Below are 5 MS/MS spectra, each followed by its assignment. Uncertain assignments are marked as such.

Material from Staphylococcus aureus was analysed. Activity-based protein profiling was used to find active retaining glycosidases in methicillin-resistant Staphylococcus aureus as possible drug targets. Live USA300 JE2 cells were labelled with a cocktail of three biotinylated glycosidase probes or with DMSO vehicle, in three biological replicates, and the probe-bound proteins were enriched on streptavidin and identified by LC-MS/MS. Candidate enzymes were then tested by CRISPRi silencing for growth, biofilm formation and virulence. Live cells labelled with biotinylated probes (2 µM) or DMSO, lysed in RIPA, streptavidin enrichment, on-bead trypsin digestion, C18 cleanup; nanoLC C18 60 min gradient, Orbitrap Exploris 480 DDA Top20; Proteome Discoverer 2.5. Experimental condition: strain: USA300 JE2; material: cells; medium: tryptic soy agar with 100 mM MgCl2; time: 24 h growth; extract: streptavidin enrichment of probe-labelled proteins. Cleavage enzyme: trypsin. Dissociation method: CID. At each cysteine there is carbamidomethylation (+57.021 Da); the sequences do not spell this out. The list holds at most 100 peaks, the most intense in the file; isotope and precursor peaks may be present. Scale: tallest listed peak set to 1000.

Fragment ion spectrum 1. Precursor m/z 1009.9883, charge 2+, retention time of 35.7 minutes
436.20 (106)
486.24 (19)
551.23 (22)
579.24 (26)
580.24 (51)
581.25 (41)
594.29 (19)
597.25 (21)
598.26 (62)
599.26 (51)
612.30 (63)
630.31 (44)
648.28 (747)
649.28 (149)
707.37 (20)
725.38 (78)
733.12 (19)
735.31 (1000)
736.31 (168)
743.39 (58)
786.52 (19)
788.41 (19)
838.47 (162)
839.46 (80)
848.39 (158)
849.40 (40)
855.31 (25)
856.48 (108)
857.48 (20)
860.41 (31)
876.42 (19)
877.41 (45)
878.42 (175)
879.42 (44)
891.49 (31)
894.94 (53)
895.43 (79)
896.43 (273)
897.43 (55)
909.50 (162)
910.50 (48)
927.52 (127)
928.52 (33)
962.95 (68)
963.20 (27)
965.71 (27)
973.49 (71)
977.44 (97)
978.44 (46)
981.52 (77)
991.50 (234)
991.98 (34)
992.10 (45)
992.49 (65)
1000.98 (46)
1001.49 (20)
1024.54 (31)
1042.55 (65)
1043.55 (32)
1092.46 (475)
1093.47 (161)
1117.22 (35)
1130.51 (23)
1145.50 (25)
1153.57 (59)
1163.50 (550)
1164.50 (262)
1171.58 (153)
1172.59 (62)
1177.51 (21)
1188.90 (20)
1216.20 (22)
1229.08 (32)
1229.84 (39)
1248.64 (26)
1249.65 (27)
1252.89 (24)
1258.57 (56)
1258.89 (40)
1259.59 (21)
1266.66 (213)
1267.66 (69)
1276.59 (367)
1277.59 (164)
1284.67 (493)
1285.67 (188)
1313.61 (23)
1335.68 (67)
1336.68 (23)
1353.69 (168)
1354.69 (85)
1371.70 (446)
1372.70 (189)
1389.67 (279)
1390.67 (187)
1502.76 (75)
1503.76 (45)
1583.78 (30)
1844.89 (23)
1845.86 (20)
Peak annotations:
m/z 436.20: y3 +TCR
m/z 551.23: y4 +D
m/z 648.28: y5 +P
m/z 735.31: y6 +S
m/z 848.39: y7 +I
m/z 977.44: y8 +E
m/z 1092.46: y9 +D
m/z 1163.50: y10 +A
m/z 1276.59: y11 +L
m/z 1389.67: y12 +L
m/z 1502.76: y13 +I
m/z 894.94: y16 2+ +TGQ
m/z 630.31: b6
m/z 743.39: b7 +L
m/z 856.48: b8 +L
m/z 927.52: b9 +A
m/z 1042.55: b10 +D
m/z 1171.58: b11 +E
m/z 1284.67: b12 +I
m/z 1371.70: b13 +S
m/z 1583.78: b15 +PD
m/z 1145.50: y10-H2O
m/z 1258.57: y11-H2O
m/z 612.30: b6-H2O
m/z 725.38: b7-H2O
m/z 838.47: b8-H2O
m/z 909.50: b9-H2O
m/z 1024.54: b10-H2O
m/z 1153.57: b11-H2O
m/z 1266.66: b12-H2O
m/z 1353.69: b13-H2O
m/z 1000.98: precursor-H2O 2+
m/z 649.28: y5 M+1
m/z 736.31: y6 M+1
m/z 839.46: b8-H2O M+1
m/z 849.40: y7 M+1
m/z 857.48: b8 M+1
m/z 910.50: b9-H2O M+1
m/z 928.52: b9 M+1
m/z 978.44: y8 M+1
m/z 1001.49: precursor-H2O 2+ M+1
m/z 1043.55: b10 M+1
m/z 1093.47: y9 M+1
m/z 1164.50: y10 M+1
m/z 1172.59: b11 M+1
m/z 1267.66: b12-H2O M+1
m/z 1277.59: y11 M+1
m/z 1285.67: b12 M+1
m/z 1354.69: b13-H2O M+1
m/z 1372.70: b13 M+1
m/z 1390.67: y12 M+1
m/z 1503.76: y13 M+1
Proposed sequence: TETGQILLADEISPDTCR
Match probability: 0.99

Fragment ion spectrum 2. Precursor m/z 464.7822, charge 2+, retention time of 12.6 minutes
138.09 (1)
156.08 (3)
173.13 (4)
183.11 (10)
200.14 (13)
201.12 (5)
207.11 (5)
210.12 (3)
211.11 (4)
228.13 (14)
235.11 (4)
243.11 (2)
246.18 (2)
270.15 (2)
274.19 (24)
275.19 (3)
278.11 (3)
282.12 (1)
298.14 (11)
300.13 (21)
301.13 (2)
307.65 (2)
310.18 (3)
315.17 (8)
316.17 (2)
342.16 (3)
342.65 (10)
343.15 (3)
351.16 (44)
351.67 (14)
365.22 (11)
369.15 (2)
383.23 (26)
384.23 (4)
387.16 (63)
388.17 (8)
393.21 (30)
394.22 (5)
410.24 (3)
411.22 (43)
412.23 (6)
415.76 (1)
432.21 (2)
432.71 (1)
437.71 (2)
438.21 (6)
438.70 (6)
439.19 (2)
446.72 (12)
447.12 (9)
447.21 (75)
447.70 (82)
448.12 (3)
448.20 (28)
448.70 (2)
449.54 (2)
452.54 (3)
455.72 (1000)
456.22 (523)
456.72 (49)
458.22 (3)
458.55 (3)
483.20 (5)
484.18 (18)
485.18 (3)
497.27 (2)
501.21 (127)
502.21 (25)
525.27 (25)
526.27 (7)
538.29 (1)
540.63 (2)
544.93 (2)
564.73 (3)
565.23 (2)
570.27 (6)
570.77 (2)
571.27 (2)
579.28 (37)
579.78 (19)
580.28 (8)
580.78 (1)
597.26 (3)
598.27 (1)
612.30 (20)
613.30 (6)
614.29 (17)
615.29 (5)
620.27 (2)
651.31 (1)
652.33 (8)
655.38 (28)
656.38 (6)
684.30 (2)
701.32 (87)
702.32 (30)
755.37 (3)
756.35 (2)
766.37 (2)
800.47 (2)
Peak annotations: no ion series assigned
Proposed sequence: unassigned

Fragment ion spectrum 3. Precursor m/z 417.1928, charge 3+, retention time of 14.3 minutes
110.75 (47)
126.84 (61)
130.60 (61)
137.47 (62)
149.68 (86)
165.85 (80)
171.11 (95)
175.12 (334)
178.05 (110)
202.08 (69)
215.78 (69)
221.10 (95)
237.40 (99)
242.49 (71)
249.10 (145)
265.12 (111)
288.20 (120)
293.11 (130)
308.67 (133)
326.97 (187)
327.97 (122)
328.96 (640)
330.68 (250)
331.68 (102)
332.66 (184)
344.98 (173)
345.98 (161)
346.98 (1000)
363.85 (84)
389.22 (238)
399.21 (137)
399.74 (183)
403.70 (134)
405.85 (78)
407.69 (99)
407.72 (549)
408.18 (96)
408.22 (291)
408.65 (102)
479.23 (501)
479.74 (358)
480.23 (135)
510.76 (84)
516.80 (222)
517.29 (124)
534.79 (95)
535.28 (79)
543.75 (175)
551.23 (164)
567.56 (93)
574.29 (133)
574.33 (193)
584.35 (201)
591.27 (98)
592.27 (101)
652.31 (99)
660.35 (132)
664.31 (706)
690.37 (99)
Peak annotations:
m/z 175.12: y1 +R
m/z 479.23: y8 2+
m/z 543.75: y9 2+ +E
m/z 293.11: b2 +YE
m/z 591.27: b5 +GIQ
m/z 408.18: b7 2+ +SH
m/z 265.12: a2
m/z 479.74: y8 2+ M+1
m/z 480.23: y8 2+ M+2
Proposed sequence: YEGIQSHMER
Match probability: 0.65

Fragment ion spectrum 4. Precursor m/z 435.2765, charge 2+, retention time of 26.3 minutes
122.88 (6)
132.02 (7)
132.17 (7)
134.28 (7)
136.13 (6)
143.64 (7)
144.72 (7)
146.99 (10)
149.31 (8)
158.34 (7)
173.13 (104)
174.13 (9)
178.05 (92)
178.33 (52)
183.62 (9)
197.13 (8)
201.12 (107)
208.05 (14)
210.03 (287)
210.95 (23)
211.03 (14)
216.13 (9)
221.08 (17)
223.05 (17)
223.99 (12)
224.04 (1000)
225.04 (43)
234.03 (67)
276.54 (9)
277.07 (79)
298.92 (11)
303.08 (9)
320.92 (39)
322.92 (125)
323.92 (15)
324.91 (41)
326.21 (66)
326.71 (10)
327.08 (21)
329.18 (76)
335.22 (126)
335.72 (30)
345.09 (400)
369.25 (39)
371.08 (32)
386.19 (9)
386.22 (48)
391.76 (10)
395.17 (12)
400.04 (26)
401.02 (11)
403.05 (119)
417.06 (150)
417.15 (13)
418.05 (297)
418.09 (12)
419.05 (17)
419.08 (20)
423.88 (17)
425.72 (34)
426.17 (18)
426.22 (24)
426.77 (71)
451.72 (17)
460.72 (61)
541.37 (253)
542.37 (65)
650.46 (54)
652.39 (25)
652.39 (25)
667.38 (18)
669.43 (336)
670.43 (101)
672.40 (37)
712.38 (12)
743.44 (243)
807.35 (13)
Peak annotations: no ion series assigned
Proposed sequence: no reliable match

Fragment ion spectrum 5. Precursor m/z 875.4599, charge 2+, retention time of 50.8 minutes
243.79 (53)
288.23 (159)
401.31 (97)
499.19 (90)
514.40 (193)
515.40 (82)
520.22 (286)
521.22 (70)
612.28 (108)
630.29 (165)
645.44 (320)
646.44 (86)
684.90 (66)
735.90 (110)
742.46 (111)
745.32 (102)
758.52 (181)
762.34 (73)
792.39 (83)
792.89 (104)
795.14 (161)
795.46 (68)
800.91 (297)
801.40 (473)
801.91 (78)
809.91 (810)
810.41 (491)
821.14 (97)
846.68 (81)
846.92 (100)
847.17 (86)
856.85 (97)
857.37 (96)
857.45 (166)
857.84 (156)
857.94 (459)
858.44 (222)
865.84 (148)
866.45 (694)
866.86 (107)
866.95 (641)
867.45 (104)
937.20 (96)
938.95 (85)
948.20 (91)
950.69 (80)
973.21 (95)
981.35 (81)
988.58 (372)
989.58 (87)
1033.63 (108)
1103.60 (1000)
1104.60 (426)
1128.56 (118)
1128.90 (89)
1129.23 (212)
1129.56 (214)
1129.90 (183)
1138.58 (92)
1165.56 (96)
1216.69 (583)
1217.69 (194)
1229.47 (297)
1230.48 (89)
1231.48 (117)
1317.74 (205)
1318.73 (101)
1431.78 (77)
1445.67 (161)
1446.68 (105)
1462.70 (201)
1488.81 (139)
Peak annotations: no ion series assigned
Proposed sequence: unidentified